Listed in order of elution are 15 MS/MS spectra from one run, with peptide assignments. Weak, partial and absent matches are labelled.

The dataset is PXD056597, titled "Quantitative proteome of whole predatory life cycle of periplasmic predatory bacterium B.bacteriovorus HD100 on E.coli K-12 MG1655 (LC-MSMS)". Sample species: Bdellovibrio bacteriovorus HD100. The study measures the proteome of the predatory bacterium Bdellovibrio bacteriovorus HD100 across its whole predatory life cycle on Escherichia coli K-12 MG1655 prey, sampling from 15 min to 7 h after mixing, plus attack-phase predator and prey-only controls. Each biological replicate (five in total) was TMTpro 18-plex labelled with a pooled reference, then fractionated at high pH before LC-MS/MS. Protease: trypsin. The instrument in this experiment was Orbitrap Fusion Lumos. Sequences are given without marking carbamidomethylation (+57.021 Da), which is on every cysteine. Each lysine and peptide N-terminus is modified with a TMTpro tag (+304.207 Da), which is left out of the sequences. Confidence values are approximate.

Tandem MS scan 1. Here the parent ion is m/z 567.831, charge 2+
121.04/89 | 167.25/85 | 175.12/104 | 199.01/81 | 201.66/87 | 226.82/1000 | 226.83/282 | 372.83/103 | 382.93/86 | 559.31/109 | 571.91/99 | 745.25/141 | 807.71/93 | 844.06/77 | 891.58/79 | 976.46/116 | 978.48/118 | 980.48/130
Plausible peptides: no reliable match
Neutral mass: 1133.647 Da

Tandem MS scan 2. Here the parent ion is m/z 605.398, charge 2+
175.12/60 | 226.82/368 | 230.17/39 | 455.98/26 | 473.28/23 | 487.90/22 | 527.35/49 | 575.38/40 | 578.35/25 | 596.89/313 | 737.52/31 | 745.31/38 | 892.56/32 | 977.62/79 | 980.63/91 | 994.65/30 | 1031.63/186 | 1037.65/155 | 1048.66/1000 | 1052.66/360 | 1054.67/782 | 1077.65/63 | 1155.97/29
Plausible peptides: no confident match
Neutral mass: 1208.781 Da

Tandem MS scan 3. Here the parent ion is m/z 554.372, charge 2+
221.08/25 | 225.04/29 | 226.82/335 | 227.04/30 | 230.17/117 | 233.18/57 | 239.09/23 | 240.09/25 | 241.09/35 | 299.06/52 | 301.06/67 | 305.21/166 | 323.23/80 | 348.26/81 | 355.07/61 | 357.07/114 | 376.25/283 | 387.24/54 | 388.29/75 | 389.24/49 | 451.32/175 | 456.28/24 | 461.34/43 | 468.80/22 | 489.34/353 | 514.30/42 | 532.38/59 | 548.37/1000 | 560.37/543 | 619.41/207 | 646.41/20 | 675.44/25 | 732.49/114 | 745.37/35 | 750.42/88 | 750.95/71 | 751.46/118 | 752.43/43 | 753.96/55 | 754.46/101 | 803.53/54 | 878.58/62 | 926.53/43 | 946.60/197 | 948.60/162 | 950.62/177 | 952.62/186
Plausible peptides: not identified
Neutral mass: 1106.729 Da

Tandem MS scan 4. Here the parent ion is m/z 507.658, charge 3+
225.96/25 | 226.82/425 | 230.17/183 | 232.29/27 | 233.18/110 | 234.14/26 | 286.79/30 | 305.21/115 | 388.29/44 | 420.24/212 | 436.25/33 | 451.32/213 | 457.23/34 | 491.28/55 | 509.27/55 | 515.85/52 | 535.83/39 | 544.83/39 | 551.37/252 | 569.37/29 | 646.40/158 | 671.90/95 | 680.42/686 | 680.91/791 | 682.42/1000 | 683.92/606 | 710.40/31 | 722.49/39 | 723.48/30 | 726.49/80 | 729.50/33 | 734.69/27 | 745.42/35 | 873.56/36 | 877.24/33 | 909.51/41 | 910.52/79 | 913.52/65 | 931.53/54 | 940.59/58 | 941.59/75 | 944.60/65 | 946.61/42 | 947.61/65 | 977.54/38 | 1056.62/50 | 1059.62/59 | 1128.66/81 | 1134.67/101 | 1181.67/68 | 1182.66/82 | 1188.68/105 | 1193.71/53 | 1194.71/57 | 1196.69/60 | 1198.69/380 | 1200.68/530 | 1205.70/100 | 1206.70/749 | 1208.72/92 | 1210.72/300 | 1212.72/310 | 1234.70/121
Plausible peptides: unidentified
Neutral mass: 1519.952 Da

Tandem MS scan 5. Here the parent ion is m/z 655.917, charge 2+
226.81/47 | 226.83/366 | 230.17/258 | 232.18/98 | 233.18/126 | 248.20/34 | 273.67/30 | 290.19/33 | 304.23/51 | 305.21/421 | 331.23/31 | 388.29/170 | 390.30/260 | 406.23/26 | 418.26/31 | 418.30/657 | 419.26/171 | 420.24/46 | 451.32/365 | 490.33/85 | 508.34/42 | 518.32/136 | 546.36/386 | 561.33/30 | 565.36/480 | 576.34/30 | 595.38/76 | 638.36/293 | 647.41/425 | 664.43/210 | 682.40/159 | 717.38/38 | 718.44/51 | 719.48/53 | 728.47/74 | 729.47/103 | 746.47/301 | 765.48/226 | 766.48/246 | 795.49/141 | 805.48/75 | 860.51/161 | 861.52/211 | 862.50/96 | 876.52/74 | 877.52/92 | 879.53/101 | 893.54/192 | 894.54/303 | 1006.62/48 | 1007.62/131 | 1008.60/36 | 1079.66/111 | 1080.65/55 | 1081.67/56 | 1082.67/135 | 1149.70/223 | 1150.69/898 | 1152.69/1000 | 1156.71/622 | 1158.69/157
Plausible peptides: {"IQTAAAK": 0.65}
Neutral mass: 1309.819 Da
What each peak is: {"cleaved tag": 305.21, "a1": 390.30, "b1": 418.30, "y1": 451.32, "b2": 546.36, "b3": 647.41, "y4": 664.43, "b4": 718.44, "y5": 765.48, "b6": 860.51, "y6": 893.54}
Looks chimeric with: NVLSSGK, charge 2, m/z 656.91; its peaks: y2 508.34, b2 518.32, y3 595.38, y4 682.40, y5 795.49, b5 805.48, b6 862.50

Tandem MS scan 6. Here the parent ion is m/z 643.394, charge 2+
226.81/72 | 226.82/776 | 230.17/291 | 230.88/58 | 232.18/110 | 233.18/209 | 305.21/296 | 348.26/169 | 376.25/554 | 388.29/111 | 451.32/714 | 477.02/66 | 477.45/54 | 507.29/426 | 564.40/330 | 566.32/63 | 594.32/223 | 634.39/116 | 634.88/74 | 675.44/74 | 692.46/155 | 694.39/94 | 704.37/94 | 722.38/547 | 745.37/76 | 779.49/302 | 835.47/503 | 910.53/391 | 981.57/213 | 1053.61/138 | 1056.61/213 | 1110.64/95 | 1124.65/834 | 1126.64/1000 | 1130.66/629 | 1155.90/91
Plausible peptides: {"AMSGALK": 0.80}
Neutral mass: 1284.773 Da
What each peak is: {"cleaved tag": 305.21, "a1": 348.26, "b1": 376.25, "y1": 451.32, "b2": 507.29, "y2": 564.40, "a3": 566.32, "b3": 594.32, "parent-H2O++": 634.39, "parent-NH3++": 634.88, "y4-NH3": 675.44, "y4": 692.46, "a5": 694.39, "b5-H2O": 704.37, "b5": 722.38, "y5": 779.49, "b6": 835.47, "y6": 910.53}

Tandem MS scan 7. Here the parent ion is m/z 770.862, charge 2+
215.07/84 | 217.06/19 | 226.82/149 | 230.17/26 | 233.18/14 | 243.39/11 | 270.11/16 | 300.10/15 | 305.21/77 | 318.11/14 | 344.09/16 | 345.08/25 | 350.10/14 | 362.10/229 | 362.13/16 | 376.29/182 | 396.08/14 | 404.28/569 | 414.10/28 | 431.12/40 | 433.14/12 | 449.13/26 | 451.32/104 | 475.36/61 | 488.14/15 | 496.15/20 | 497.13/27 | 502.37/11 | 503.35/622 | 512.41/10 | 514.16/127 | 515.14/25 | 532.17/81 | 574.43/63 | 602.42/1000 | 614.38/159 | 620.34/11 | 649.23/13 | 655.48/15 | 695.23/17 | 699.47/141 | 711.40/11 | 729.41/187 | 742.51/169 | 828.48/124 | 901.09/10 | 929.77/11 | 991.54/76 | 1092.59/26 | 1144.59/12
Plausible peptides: unassigned
Neutral mass: 1539.709 Da

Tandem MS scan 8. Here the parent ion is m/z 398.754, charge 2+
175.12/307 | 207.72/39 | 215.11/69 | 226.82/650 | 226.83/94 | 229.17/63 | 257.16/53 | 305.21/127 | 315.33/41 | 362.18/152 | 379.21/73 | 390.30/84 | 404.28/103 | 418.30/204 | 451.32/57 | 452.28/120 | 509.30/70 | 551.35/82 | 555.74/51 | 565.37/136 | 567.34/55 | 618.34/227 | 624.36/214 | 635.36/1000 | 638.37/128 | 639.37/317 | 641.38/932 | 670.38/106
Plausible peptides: no peptide assigned
Neutral mass: 795.493 Da

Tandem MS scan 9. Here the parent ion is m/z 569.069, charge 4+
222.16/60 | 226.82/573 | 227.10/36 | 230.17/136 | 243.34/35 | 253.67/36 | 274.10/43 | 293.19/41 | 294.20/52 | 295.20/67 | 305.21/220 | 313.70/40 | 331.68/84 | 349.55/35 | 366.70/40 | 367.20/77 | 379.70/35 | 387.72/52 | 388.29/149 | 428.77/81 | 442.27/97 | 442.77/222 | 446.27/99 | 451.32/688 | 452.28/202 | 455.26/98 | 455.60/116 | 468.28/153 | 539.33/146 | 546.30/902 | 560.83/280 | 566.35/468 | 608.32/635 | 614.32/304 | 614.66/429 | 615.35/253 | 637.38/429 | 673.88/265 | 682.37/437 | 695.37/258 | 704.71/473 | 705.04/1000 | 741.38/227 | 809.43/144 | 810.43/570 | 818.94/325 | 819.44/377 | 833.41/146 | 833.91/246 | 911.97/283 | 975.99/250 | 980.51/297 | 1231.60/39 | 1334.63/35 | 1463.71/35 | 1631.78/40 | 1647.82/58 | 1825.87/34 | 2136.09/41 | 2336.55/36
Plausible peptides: {"FYLRPRPETGDADK": 0.95}
Molecular formula: C90[13C]14H163N23[15N]4O29; Calculated monoisotopic mass: 2272.2461 Da; Cleavages seen: 8 of 13; Neutral mass: 2272.247 Da
What each peak is: {"int. PE": 227.10, "int. TGD": 274.10, "cleaved tag": 305.21, "b4++": 442.77, "y1": 451.32, "b1": 452.28, "b8+++": 455.26, "b8+++ 13C": 455.60, "b11+++": 546.30, "b6-NH3++": 560.83, "y2": 566.35, "b13+++": 608.32, "b2": 615.35, "y3": 637.38, "b8-NH3++": 673.88, "y10++": 695.37, "y5": 809.43, "b11-NH3++": 810.43, "b11++": 818.94, "b11++ 13C": 819.44, "b13++": 911.97}

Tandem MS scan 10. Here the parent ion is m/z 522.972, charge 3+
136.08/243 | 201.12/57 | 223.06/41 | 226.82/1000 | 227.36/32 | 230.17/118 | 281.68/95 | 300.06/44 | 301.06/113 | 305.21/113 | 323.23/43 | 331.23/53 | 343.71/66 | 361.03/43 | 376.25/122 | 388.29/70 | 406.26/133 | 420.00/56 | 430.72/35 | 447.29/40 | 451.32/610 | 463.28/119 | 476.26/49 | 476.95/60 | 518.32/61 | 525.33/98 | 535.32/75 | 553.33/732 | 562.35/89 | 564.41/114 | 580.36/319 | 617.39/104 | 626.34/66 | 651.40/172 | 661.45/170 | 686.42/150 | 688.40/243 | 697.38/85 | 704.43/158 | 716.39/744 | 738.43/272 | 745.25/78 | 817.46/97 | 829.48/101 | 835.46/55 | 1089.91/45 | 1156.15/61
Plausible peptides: {"TFYISAEK": 0.99}
Molecular formula: C61[13C]14H117N11[15N]4O20; Calculated monoisotopic mass: 1565.8950 Da; Cleavages seen: 7 of 7; Neutral mass: 1565.894 Da
What each peak is: {"Y immonium": 136.08, "int. IS": 201.12, "y2-H2O++": 281.68, "cleaved tag": 305.21, "b1": 406.26, "y1": 451.32, "a2": 525.33, "b2-H2O": 535.32, "b2": 553.33, "y2-H2O": 562.35, "y2": 580.36, "y3": 651.40, "a3": 688.40, "b3": 716.39, "y4": 738.43, "b4": 829.48}

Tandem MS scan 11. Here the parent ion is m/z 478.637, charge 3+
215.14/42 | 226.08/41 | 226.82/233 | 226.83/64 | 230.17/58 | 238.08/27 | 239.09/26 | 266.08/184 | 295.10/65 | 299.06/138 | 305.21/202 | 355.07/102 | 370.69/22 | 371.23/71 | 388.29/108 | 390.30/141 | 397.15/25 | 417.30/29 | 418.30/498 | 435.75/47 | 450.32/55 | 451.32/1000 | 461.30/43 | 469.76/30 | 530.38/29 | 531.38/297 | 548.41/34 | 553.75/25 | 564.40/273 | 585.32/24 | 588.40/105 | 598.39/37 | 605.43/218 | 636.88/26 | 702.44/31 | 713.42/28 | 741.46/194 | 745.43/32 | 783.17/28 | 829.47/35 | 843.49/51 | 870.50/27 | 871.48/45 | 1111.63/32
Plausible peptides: unidentified
Neutral mass: 1432.889 Da

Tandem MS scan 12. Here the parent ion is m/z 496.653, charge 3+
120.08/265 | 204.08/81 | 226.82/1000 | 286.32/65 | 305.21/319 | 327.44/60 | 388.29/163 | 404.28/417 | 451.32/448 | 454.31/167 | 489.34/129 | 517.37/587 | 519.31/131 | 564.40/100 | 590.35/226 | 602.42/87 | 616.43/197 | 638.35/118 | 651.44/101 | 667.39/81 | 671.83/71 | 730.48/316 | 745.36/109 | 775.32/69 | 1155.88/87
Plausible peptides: unassigned
Neutral mass: 1486.937 Da

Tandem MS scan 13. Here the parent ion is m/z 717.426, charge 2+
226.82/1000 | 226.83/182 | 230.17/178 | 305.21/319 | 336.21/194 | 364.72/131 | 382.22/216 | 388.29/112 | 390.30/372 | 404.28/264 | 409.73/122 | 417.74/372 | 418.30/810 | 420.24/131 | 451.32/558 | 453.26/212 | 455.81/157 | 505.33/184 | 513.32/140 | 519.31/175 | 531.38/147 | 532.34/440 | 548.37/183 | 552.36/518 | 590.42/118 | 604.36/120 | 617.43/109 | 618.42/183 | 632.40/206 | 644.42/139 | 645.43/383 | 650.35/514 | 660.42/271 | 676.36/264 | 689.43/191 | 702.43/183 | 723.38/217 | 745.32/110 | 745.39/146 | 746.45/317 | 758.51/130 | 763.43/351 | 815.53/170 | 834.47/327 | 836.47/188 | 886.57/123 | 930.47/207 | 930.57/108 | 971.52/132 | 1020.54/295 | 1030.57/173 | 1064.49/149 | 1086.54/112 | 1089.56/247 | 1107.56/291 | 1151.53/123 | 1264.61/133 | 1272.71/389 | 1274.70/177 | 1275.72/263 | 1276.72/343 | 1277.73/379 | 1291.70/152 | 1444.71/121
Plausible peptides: {"VQILGAPFER": 0.80}
Neutral mass: 1432.837 Da
What each peak is: {"cleaved tag": 305.21, "b1": 404.28, "b2": 532.34, "a3": 617.43, "b3": 645.43, "b4": 758.51, "b5": 815.53, "b6": 886.57, "y9": 1030.57}

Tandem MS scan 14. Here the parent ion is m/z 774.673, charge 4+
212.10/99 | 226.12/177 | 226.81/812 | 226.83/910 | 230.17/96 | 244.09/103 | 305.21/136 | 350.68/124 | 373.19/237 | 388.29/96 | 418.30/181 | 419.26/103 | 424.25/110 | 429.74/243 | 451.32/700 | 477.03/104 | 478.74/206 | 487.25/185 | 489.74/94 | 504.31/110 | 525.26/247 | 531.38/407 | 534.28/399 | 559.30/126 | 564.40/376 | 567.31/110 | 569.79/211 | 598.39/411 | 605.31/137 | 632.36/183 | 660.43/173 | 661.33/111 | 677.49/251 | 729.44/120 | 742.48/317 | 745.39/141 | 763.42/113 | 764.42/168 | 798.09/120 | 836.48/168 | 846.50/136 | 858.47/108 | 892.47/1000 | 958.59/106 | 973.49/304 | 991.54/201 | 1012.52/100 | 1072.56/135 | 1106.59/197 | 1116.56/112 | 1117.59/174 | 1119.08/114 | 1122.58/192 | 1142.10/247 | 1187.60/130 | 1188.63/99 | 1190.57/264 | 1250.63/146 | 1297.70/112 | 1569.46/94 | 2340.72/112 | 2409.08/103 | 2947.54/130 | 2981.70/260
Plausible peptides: {"IIPNPESQNPETALVAPQYMFK": 0.90}
Molecular formula: C129[13C]14H225N29[15N]4O40S; Calculated monoisotopic mass: 3094.6658 Da; Cleavages seen: 9 of 21; Neutral mass: 3094.663 Da
What each peak is: {"cleaved tag": 305.21, "b1": 418.30, "y1": 451.32, "b2": 531.38, "y6++": 559.30, "y2": 598.39, "y3": 729.44, "b4": 742.48, "y15-NH3++": 1012.52, "y6": 1117.59, "y7": 1188.63, "b9": 1297.70}

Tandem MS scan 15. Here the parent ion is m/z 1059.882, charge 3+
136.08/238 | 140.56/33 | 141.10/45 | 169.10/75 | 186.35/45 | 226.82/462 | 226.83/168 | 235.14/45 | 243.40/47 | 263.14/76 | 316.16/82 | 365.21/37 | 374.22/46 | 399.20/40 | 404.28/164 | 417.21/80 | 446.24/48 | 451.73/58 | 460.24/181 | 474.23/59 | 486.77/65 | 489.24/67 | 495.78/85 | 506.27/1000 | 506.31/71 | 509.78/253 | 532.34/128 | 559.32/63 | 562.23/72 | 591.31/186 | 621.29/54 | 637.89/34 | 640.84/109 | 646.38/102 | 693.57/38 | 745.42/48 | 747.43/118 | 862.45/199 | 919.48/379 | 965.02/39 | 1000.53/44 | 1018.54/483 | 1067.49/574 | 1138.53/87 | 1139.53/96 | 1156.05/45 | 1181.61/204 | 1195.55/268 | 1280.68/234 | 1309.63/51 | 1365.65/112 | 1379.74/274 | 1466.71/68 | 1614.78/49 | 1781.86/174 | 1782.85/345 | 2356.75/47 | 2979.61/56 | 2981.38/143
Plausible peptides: no peptide assigned
Neutral mass: 3176.624 Da